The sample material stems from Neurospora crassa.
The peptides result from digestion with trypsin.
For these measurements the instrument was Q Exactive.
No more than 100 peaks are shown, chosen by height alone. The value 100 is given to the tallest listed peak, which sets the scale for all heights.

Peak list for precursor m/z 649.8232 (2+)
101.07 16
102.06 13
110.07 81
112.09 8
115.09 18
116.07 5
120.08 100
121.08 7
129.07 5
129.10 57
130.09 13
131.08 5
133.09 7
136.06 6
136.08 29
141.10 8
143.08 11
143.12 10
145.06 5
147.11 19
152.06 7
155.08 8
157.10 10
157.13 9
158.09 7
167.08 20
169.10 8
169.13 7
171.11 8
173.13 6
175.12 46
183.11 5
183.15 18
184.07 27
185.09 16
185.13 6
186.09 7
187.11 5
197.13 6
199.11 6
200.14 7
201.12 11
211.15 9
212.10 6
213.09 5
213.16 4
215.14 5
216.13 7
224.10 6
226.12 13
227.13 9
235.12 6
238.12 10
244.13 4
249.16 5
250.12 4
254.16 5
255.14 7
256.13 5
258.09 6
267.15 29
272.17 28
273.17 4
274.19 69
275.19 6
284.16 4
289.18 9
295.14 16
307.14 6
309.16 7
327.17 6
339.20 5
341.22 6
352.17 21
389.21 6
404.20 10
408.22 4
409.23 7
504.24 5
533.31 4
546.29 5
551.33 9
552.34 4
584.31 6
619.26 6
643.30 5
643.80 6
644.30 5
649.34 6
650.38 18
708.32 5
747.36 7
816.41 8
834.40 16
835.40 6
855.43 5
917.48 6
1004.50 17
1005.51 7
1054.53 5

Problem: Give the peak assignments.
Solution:
y1+	175.12
y2+	274.19
y3+	389.21
y4+	504.24
y5+	619.26
y6+	747.36
y7+	834.40
y9+	1004.50
b2+	295.14
b3+	352.17
y1-NH3+	158.09
a2+	267.15
imm R-NH3	112.09
imm F	120.08
imm F iso1	121.08
y2+ iso1	275.19
y7+ iso1	835.40
y9+ iso1	1005.51

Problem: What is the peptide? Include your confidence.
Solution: FFGLSKDDDVR
Posterior probability: 99%